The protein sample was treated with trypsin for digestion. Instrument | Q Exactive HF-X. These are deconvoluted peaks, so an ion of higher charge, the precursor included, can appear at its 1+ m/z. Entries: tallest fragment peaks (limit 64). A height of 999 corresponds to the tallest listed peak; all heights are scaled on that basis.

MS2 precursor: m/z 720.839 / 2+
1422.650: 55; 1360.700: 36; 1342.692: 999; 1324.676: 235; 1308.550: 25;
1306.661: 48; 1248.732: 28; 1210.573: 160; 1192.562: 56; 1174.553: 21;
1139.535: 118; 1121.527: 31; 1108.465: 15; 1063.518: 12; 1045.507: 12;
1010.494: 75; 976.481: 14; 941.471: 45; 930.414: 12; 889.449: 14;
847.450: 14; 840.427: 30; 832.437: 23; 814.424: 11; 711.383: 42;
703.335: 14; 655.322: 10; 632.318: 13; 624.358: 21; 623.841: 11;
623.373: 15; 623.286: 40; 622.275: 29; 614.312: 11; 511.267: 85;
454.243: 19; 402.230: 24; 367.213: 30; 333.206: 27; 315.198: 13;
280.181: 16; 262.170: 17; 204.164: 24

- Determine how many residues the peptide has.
  The peptide is 13 residues long.

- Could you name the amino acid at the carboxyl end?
  It is lysine (K).

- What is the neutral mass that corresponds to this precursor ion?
  From (m/z − 1.00728) × 2 we get 1439.663 Da.

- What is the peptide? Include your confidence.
  * K(+4)AES(ph)TESIGSSEK(+4) 98%

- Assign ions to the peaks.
  204.16 b2+, 262.17 y2-H2O+, 280.18 y2+, 315.20 b3-H2O+, 333.21 b3+, 367.21 y3+, 402.23 b4-H3PO4+, 454.24 y4+, 511.27 y5+, 624.36 y6+, 632.32 b6-H3PO4+, 711.38 y7+, 832.44 b8-H3PO4+, 840.43 y8+, 889.45 b9-H3PO4+, 930.41 b8+, 941.47 y9+, 976.48 b10-H3PO4+, 1010.49 y10-H3PO4+, 1063.52 b11-H3PO4+, 1108.47 y10+, 1139.54 y11-H3PO4+, 1192.56 b12-H3PO4+, 1210.57 y12-H3PO4+, 1308.55 y12+

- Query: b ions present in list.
  b2, b3 and b8.

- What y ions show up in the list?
  y2, y3, y4, y5, y6, y7, y8, y9, y10 and y12.

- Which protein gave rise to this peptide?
  Regulator of nonsense transcripts 3B (UPF3B, Q9BZI7), residues 406 to 418.

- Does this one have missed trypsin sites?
  Missed cleavages: none.